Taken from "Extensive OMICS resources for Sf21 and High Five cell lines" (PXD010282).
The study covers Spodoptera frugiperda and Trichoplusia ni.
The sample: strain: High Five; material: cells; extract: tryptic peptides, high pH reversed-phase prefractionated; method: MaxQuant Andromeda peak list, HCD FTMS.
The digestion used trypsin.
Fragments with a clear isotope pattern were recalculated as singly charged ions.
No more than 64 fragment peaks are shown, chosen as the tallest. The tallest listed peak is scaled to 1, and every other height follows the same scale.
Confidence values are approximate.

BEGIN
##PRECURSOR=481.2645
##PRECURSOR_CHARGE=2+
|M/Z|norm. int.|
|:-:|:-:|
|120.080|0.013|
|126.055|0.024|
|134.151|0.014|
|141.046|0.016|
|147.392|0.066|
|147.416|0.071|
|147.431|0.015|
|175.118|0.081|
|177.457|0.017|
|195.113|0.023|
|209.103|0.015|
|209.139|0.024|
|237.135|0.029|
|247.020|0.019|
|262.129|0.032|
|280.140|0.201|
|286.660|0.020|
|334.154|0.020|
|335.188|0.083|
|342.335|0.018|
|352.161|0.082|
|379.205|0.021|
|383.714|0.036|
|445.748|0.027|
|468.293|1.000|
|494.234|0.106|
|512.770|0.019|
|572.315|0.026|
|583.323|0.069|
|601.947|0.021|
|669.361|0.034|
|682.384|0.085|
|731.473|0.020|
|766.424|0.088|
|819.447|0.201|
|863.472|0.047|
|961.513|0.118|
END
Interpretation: AAHVDPPVR - 99%
Mods: none | Theoretical neutral mass: 960.5141 Da | Mass error: +0.3 ppm | Bonds covered: 6 of 8 | Protein: Epimerase family protein SDR39U1 isoform X1 (LOC113496065, A0A7E5VRH2) | Species: Trichoplusia ni | Neutral mass: 960.514 Da
Annotation:
ion	m/z
y1	175.12
y4	468.29
y5	583.32
y6	682.38
y7	819.45
y8^2	445.75
b3	280.14
b4	379.21
b5	494.23
b3-H2O	262.13
internal-PP	195.11
internal-AH	209.10
internal-HV-CO	209.14
internal-HV	237.14
internal-HVD	352.16